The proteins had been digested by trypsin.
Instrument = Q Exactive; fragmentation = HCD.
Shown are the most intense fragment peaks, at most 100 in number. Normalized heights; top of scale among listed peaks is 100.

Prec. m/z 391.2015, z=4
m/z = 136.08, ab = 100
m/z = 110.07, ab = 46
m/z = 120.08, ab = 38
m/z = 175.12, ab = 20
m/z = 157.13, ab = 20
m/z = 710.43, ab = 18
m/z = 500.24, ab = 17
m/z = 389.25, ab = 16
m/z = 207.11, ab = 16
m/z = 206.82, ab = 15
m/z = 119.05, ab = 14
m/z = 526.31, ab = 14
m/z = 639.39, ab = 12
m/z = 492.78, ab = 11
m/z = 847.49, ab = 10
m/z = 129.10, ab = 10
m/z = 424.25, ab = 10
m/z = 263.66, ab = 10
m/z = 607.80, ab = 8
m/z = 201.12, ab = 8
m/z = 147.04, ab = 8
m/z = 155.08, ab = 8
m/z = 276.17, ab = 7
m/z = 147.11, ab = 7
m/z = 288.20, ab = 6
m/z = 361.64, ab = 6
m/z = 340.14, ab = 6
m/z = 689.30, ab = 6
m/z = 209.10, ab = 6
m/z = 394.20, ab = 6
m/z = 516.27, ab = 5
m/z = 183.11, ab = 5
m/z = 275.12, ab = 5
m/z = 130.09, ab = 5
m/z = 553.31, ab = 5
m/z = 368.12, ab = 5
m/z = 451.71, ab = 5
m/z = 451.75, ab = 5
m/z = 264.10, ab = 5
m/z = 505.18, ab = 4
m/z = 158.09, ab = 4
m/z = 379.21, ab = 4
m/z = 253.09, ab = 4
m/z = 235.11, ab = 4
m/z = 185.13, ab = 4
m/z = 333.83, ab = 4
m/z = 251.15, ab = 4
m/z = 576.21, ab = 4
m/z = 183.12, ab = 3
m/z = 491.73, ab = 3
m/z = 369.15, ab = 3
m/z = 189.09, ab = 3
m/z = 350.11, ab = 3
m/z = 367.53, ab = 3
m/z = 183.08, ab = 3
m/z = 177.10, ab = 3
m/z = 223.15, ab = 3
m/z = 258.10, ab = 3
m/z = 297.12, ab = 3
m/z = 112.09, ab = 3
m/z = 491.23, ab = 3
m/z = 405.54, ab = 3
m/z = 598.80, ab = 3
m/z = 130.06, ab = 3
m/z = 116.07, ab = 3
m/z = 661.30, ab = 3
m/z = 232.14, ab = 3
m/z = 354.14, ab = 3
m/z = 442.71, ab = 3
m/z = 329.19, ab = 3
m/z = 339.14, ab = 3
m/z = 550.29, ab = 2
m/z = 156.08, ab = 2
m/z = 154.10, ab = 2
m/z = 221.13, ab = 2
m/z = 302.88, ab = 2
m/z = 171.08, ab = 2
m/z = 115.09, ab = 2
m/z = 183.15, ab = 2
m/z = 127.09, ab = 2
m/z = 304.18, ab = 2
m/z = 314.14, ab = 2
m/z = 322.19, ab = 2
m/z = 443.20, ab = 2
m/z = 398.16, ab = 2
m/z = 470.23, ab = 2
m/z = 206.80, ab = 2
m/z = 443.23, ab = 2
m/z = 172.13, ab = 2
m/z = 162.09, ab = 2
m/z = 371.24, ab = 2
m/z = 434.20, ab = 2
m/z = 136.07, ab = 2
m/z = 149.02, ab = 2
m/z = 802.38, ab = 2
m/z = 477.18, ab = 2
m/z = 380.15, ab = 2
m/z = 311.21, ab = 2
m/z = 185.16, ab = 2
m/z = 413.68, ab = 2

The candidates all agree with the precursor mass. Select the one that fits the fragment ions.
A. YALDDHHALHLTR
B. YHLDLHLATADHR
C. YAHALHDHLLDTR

Option A.

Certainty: very high, 99%
Interpreted peaks:
- 110.07: immonium H
- 112.09: immonium R-NH3
- 136.08: immonium Y
- 157.13: int. AL-CO
- 158.09: y1-NH3
- 175.12: y1
- 185.13: int. AL
- 207.11: a2
- 209.10: int. HA
- 223.15: int. LH-CO
- 235.11: b2
- 251.15: int. LH
- 253.09: int. DH
- 263.66: y4++
- 275.12: int. HH
- 276.17: y2
- 322.19: int. HAL
- 368.12: int. DDH
- 371.24: y3-H2O
- 389.25: y3
- 405.54: y10+++
- 424.25: y7++
- 443.23: y11+++
- 492.78: y8++
- 505.18: int. DDHH
- 526.31: y4
- 550.29: y9++
- 598.80: y10-H2O++
- 607.80: y10++
- 639.39: y5
- 710.43: y6
- 847.49: y7